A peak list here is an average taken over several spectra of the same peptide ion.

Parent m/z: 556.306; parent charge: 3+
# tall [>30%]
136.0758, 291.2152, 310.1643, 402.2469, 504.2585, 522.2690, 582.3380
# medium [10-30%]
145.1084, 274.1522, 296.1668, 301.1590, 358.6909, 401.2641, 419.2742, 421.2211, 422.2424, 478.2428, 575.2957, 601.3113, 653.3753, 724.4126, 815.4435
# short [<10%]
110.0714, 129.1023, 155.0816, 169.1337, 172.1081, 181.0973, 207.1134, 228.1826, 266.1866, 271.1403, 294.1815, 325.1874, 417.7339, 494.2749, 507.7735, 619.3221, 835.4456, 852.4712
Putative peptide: (+144.10)-EFTPPVQAAYQK(+144.10), almost certain
Modified residues: an iTRAQ 4-plex tag on the N-terminus and an iTRAQ 4-plex tag on K12; Cleavages seen: 10 of 11; Residues whose order the peaks leave open: P5-V6
Fragment annotation: y1 (291.2152); y2 (419.2742); y3 (582.3380); y4 (653.3753); y5 (724.4126); y6 (852.4712); b1 (274.1522); b2 (421.2211); b3 (522.2690); b4 (619.3221); b6 (815.4435); y2-H2O (401.2641); y2-NH3 (402.2469); y6-NH3 (835.4456); b3-H2O (504.2585); b4-H2O (601.3113); a3 (494.2749); internal-QAA (271.1403); internal-PPV (294.1815); internal-PVQ (325.1874); internal-PPVQ (422.2424); immonium Y (136.0758); cleaved tag (145.1084)

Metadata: Source organism: Plasmodium falciparum. Fragmented using HCD.